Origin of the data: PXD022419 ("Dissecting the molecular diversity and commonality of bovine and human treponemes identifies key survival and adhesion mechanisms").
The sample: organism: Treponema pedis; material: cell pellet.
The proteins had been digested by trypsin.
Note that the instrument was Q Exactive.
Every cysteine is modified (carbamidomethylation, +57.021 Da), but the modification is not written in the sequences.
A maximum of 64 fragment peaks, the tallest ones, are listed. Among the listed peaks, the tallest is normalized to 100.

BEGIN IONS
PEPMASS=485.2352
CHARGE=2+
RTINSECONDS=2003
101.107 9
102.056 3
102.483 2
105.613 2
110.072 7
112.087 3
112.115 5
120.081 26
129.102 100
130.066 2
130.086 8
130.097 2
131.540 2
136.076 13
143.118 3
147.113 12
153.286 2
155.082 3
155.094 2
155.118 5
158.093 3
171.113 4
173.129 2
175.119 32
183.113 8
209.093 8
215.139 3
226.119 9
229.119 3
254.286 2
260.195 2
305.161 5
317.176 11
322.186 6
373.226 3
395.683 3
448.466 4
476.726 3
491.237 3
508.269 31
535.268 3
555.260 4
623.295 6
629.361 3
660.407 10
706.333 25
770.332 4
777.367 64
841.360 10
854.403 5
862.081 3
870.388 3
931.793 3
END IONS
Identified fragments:
777.37 y6-CH4SO
175.12 y1
508.27 y3
120.08 immonium F
706.33 y5-CH4SO
841.36 y6
101.11 a1
183.11 b2-NH3
322.19 y2
623.30 y4
305.16 y2-NH3
770.33 y5
491.24 y3-NH3
476.73 precursor-NH3++
158.09 y1-NH3
112.09 immonium R-NH3
Putative IDs: {"KAM(+15.99)DWFR": "99%"}
PTMs: oxidation on M3
Elemental formula: C44H64N12O11S
Precursor mass error: +2.1 ppm
Backbone bonds with an ion: 6 of 6
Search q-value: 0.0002
Order not shown by the fragments: none